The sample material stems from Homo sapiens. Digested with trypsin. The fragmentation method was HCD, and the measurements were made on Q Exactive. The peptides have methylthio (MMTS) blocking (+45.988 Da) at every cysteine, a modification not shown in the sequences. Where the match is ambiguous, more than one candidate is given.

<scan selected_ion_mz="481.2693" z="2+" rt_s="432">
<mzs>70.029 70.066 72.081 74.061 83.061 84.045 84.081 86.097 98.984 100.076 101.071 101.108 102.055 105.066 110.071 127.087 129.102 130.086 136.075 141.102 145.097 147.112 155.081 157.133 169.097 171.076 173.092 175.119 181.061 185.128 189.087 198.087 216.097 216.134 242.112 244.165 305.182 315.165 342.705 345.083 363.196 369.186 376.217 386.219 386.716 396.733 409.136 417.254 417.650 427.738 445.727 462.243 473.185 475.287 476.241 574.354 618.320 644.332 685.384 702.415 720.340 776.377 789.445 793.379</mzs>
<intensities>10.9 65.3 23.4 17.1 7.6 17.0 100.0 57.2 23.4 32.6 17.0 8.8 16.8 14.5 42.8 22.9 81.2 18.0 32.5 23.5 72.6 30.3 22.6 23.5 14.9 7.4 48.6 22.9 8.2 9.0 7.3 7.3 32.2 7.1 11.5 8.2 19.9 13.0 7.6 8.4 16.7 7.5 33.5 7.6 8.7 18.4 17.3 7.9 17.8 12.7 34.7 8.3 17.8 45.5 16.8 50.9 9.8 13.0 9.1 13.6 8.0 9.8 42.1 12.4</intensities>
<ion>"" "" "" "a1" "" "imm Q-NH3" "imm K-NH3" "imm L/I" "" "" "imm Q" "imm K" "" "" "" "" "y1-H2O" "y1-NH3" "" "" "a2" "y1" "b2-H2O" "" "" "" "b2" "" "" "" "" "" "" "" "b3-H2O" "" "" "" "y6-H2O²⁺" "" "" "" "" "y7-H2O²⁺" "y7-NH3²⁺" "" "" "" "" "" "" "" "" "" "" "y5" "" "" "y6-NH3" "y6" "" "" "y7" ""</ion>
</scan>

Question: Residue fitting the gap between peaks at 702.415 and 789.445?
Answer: Difference 87.030, in line with serine (S) (residue mass 87.032).

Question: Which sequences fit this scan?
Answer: TASQADIKK
P(correct): 95%
Other contenders: none found

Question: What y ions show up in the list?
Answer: y1, y5, y6 and y7.

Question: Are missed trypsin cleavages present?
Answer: Missed after K8; count 1.